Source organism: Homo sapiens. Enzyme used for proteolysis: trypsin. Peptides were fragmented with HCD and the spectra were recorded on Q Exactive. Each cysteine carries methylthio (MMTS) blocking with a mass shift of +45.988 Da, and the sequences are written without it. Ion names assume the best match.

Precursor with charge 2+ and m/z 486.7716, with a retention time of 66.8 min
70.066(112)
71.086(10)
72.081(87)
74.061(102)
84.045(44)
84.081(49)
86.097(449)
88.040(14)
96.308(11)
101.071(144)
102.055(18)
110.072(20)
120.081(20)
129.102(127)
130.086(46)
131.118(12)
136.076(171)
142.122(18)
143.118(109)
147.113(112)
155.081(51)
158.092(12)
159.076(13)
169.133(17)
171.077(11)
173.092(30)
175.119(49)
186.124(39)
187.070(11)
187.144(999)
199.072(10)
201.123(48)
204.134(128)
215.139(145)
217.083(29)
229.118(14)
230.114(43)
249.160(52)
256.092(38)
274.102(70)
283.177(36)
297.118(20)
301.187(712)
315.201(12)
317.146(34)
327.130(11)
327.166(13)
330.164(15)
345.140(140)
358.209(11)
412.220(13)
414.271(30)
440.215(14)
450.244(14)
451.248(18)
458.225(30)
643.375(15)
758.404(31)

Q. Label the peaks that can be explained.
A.
147.113 → y1
204.134 → y2
301.187 → y3
414.271 → y4
643.375 → y7
758.404 → y8
215.139 → b2
330.164 → b3
129.102 → y1-H2O
130.086 → y1-NH3
186.124 → y2-H2O
283.177 → y3-H2O
74.061 → a1
187.144 → a2
155.081 → PG internal
159.076 → TG internal
199.072 → DT-H2O internal
201.123 → LD-CO internal
217.083 → DT internal
229.118 → LD internal
230.114 → TGA internal
256.092 → DTG-H2O internal
274.102 → DTG internal
345.140 → DTGA internal
70.066 → Imm-P
84.081 → Imm-K-NH3
86.097 → Imm-L/I
88.040 → Imm-D

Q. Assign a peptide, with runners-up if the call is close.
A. TLDTGAIPGK
P(correct): 0.99

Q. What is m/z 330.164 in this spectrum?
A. The peak at m/z 330.164 is the ion b3, which here means the first 3 residues (TLD), charge 1+.

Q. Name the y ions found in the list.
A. y1, y2, y3, y4, y7 and y8.

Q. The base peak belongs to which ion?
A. m/z 187.144 is labelled a2, which refers to the first 2 residues (TL), charge 1+, minus CO.

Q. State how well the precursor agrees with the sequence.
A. The computed m/z is 486.7717; the error is therefore -0.1 ppm.